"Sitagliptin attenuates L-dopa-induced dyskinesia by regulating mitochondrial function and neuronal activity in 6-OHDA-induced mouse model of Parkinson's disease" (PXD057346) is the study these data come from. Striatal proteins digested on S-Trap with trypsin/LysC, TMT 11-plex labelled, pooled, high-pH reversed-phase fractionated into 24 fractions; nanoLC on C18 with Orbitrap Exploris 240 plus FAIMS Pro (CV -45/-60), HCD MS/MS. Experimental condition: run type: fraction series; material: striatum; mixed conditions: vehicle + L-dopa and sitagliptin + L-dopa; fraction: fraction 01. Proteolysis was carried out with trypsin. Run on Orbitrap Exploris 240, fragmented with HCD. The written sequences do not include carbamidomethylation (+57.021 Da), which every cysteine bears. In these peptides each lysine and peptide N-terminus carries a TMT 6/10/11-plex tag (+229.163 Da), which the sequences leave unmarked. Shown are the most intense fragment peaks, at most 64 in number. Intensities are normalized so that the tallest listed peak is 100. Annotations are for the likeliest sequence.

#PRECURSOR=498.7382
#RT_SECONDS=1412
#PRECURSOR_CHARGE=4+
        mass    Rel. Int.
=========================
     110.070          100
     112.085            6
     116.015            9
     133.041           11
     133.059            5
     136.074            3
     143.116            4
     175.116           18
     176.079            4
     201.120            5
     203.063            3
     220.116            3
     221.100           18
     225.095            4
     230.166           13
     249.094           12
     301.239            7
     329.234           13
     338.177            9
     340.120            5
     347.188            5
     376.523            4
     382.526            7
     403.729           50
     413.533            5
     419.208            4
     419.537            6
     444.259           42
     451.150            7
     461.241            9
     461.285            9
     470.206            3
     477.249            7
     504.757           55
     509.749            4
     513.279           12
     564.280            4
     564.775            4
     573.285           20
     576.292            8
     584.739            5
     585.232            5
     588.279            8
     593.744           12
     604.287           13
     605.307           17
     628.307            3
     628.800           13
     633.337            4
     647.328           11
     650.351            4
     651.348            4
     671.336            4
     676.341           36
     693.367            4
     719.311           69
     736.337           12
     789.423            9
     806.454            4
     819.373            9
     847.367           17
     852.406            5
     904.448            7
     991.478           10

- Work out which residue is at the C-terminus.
  R = arginine.

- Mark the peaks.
  y1 = 175.116 | y2 = 338.177 | y5 = 693.367 | y5++ = 347.188 | y6 = 806.454 | y6++ = 403.729 | y7++ = 461.241 | y8++ = 504.757 | y9++ = 573.285 | y9+++ = 382.526 | b1 = 329.234 | b2 = 444.259 | b3 = 604.287 | b4 = 719.311 | b5 = 847.367 | b8++ = 593.744 | y3-NH3 = 477.249 | y4-NH3 = 605.307 | y5-NH3 = 676.341 | y6-NH3 = 789.423 | y7-NH3 = 904.448 | y8-NH3 = 991.478 | y9-H2O++ = 564.280 | y9-NH3++ = 564.775 | y10-H2O++ = 628.307 | y10-NH3++ = 628.800 | b8-H2O++ = 584.739 | b8-NH3++ = 585.232 | b12-NH3++ = 819.373 | a1 = 301.239 | a3 = 576.292 | internal SD = 203.063 | internal HS = 225.095 | internal HSD = 340.120 | imm H = 110.070 | imm R-NH3 = 112.085 | imm C(cam) = 133.041 | imm Y = 136.074 | intact tag = 230.166

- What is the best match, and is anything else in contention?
  VDCDQHSDIAQRYR
Certainty: 99%

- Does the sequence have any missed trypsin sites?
  The number of missed sites is 1: after R12.

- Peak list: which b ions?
  b1, b2, b3, b4, b5 and b8.